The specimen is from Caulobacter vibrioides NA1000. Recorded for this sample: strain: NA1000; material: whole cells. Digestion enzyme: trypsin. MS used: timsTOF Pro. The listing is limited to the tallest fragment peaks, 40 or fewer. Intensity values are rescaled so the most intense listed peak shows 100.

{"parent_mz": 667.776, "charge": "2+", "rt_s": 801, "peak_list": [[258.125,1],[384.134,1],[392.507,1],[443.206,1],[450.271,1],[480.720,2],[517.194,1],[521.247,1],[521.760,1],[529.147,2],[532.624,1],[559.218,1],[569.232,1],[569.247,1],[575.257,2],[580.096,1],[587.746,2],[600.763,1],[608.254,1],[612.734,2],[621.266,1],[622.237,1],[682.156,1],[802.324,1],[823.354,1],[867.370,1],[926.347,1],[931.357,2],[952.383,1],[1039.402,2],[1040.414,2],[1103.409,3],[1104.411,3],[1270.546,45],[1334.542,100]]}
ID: YRGM[+15.9949]DYEGDGR
Confidence: 90%
Elemental formula: C54H79N17O21S; Monoisotopic mass: 1333.5357 Da; Bond coverage: 3 of 10; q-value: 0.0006; Protein's organism: Caulobacter vibrioides
Matched peaks:
575.257 → b5-CH4SO
622.237 → b5-NH3
802.324 → b6
931.357 → b7
1103.409 → b9
1104.411 → b9 iso1
1334.542 → precursor